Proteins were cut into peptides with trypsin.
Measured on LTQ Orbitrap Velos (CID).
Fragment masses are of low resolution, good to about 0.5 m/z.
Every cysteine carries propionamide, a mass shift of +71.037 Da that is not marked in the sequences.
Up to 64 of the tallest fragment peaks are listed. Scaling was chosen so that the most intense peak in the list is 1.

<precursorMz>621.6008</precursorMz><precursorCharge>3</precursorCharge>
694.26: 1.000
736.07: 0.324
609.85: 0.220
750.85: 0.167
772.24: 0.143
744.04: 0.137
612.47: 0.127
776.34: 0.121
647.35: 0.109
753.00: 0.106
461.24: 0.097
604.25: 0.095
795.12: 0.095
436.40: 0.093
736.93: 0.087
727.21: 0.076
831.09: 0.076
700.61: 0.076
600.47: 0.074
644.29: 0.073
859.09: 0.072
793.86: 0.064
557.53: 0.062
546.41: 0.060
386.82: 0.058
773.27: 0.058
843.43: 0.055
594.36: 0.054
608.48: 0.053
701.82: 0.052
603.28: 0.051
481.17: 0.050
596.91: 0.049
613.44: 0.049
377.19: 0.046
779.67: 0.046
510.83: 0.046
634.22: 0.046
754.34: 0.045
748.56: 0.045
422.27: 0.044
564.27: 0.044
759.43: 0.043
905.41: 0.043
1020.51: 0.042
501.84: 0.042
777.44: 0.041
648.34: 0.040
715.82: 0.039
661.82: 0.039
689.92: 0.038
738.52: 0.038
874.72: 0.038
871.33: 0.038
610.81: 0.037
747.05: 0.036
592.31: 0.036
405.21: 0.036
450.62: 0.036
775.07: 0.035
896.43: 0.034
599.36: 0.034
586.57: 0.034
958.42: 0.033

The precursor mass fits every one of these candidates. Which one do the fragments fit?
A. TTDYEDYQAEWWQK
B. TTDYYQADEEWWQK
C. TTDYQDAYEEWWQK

Answer: B

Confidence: 99%
Peak assignments: 461.24 = y3, 647.35 = y4, 776.34 = y5, 905.41 = y6, 1020.51 = y7, 510.83 = y7(2+), 481.17 = b4, 644.29 = b5, 772.24 = b6, 843.43 = b7, 958.42 = b8, 795.12 = b12(2+), 754.34 = b6-18, 648.34 = y4 M+1, 777.44 = y5 M+1